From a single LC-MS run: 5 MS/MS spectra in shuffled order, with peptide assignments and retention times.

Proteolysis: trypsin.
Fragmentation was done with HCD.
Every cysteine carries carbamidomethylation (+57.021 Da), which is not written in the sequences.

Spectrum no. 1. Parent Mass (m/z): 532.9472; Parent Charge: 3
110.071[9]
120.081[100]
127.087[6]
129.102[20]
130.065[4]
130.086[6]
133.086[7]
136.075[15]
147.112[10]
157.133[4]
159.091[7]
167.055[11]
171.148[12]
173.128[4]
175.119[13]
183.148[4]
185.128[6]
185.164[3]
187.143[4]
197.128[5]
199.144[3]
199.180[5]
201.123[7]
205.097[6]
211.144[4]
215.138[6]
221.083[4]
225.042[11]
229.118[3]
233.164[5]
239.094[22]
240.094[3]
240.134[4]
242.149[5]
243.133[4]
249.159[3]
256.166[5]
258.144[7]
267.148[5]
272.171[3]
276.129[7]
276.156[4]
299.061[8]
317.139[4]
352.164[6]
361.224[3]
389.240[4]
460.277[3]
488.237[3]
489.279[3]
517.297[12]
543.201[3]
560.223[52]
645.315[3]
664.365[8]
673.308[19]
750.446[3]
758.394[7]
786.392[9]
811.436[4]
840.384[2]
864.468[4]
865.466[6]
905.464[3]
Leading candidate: RCQDLLFFGALEK
How sure: firm
Fragment matches: y1 +K = 147.112, y2 +E = 276.156, y3 +L = 389.240, y4 +A = 460.277, y5 +G = 517.297, y6 +F = 664.365, y7 +F = 811.436, b2 +RC = 317.139, b4 +QD = 560.223, b5 +L = 673.308, b6 +L = 786.392, y1-H2O = 129.102, y1-NH3 = 130.086, y2-H2O = 258.144, b4-NH3 = 543.201, a5 = 645.315, a6 = 758.394, internal AL-CO = 157.133, internal AL = 185.128, internal DL-CO = 201.123, internal FG = 205.097, internal LE-CO = 215.138, internal DL = 229.118, internal GAL = 242.149, internal LE = 243.133, internal FFG = 352.164, imm(F) = 120.081
Elution time: 56.3 minutes

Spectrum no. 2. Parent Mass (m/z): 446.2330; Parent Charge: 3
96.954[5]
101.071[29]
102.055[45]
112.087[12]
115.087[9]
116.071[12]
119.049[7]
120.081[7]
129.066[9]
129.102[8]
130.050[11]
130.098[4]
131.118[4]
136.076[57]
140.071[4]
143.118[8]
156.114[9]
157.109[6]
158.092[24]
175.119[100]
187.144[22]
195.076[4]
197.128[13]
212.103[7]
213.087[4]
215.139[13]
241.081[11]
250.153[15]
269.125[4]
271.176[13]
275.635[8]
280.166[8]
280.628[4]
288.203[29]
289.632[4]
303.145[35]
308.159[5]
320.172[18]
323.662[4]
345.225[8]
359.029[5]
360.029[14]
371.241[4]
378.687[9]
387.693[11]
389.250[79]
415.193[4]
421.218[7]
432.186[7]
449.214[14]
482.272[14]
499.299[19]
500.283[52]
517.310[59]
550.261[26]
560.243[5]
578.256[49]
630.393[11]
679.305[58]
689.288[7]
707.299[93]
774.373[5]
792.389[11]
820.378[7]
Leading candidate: YREEELQTLR
How sure: firm
Fragment matches: y1 +R = 175.119, y2 +L = 288.203, y3 +T = 389.250, y4 +Q = 517.310, y5 +L = 630.393, b2 +YR = 320.172, b3 +E = 449.214, b4 +E = 578.256, b4^2 = 289.632, b5 +E = 707.299, b6 +L = 820.378, y1-H2O = 157.109, y1-NH3 = 158.092, y2-NH3 = 271.176, y3-H2O = 371.241, y4-H2O = 499.299, y4-NH3 = 500.283, y4-H2O^2 = 250.153, b2-NH3 = 303.145, b3-NH3 = 432.186, b4-H2O = 560.243, b4-H2O^2 = 280.628, b5-H2O = 689.288, a3 = 421.218, a4 = 550.261, a5 = 679.305, a6 = 792.389, internal TL-CO = 187.144, internal TL-H2O = 197.128, internal TL = 215.139, internal REE = 415.193, imm(Q) = 101.071, imm(E) = 102.055, imm(R-NH3) = 112.087, imm(Y) = 136.076
Elution time: 23.0 minutes

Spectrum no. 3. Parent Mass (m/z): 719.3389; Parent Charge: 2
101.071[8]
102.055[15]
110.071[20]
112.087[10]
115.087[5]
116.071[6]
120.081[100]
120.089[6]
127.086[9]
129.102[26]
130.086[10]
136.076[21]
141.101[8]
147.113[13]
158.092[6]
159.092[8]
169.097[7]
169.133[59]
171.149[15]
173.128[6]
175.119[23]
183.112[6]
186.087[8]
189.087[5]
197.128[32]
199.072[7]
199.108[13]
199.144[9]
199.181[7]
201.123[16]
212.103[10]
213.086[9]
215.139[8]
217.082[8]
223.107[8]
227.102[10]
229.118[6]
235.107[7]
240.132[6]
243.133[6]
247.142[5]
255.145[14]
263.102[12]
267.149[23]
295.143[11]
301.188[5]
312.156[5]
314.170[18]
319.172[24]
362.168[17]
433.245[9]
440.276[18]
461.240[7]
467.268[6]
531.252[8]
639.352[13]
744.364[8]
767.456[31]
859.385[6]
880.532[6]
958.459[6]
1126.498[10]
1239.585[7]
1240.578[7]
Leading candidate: FFGQVDVNPDGSR
How sure: firm
Fragment matches: y1 +R = 175.119, y3 +GS = 319.172, y5 +PD = 531.252, y7 +VN = 744.364, y8 +D = 859.385, y9 +V = 958.459, b2 +FF = 295.143, y1-NH3 = 158.092, a2 = 267.149, internal VDV = 314.170, imm(Q) = 101.071, imm(R-NH3) = 112.087, imm(F) = 120.081
Elution time: 39.4 minutes

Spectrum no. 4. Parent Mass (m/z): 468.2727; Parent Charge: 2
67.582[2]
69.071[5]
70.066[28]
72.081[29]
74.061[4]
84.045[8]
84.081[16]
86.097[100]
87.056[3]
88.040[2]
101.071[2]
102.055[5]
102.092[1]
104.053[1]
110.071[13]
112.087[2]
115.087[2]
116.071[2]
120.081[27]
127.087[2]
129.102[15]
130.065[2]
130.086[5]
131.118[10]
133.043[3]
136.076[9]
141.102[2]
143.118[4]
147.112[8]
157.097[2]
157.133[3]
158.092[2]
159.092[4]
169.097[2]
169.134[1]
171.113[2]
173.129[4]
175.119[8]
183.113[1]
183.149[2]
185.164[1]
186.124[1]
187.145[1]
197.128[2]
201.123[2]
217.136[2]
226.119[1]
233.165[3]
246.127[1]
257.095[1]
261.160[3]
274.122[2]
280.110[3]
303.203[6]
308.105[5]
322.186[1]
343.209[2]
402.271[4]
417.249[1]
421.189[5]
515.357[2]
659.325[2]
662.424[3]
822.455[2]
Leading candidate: ICFLVGVK
How sure: firm
Fragment matches: y1 +K = 147.112, y3 +GV = 303.203, y4 +V = 402.271, y5 +L = 515.357, y6 +F = 662.424, y7 +C = 822.455, b2 +IC = 274.122, b3 +F = 421.189, y1-H2O = 129.102, y1-NH3 = 130.086, a2 = 246.127, internal VG = 157.097, internal FL-CO = 233.165, internal FL = 261.160, internal CF-CO = 280.110, internal CF = 308.105, internal FLVG = 417.249, imm(V) = 72.081, imm(K-NH3) = 84.081, imm(L/I) = 86.097, imm(F) = 120.081, imm(C(cam)) = 133.043
Elution time: 43.0 minutes

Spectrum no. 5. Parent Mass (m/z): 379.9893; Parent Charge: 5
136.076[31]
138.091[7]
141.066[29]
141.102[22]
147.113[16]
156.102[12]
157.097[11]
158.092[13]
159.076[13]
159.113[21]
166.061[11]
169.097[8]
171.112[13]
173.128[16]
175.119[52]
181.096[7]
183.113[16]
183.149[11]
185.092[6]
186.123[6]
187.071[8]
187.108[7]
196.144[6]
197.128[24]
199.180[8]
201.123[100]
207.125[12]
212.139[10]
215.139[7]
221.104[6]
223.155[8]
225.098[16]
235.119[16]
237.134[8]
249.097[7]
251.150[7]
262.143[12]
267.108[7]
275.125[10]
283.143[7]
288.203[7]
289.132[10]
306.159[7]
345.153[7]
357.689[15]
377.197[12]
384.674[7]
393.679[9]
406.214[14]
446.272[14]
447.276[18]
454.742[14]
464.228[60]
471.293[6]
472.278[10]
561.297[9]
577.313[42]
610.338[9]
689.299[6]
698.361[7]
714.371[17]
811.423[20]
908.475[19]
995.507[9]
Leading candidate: ADLPTEHHSPPHISAMR
How sure: firm
Fragment matches: y1 +R = 175.119, y2 +M = 306.159, y3 +A = 377.197, y4 +S = 464.228, y5 +I = 577.313, y6 +H = 714.371, y6^2 = 357.689, y7 +P = 811.423, y7^2 = 406.214, y8 +P = 908.475, y8^2 = 454.742, y9 +S = 995.507, b2 +AD = 187.071, y1-NH3 = 158.092, y2-NH3 = 289.132, a2 = 159.076, internal PTEHHS = 689.299
Elution time: 21.2 minutes